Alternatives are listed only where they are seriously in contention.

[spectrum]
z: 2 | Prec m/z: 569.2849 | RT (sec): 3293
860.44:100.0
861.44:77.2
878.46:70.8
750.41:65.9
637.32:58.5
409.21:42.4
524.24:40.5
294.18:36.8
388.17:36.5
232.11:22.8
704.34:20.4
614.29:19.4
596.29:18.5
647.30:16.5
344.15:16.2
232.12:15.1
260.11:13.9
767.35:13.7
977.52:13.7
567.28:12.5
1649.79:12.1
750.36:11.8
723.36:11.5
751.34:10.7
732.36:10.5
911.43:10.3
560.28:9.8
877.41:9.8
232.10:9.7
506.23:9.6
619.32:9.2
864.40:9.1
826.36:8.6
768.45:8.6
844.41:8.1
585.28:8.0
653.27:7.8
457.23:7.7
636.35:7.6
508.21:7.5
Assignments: 294.18 y2+; 409.21 y3+; 524.24 y4+; 637.32 y5+; 750.41 y6+; 878.46 y7+; 977.52 y8+; 260.11 b2+; 388.17 b3+; 506.23 y4-H2O+; 619.32 y5-H2O+; 861.44 y7-NH3+; 232.11 a2+; 560.28 parent-H2O++; 344.15 internal LDD; 457.23 internal LLDD
Peptide: C[+57.0215]VQLLDDFK
Certainty: 0.99
Not ruled out: -
Calculated mass: 1136.5536 Da
Precursor mass error: +1.5 ppm
Explained intensity: 59%
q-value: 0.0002
Observed mass: 1136.555 Da
Residues the ladder does not order: F8-K9

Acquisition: This sample is of Adineta vaga origin. Cleavage enzyme: trypsin. Spectrometer: timsTOF Pro.